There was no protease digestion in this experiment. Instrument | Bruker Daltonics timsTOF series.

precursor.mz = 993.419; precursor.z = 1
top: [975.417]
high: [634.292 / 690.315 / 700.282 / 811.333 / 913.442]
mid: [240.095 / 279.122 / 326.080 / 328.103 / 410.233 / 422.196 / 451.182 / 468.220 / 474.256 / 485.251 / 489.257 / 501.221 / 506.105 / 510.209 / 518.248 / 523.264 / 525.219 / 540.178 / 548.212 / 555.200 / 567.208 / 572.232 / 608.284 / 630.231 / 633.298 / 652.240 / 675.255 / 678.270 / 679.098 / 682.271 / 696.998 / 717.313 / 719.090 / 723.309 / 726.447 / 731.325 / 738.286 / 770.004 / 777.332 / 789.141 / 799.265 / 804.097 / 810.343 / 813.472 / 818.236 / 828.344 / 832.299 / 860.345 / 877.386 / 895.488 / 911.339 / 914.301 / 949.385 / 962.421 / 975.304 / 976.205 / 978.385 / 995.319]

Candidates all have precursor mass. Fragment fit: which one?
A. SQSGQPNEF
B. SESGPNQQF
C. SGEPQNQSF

B: SESGPNQQF. Count the b and y ions that match: 2 for A, 7 for B and 1 for C.

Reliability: 0.99
Peak annotations: 422.20 y3, 468.22 internal PNQQ, 555.20 b6-NH3, 572.23 b6, 633.30 y5, 682.27 b7-H2O, 690.32 y6, 700.28 b7, 777.33 y7, 810.34 b8-H2O, 811.33 b8-NH3, 828.34 b8, 975.42 precursor-H2O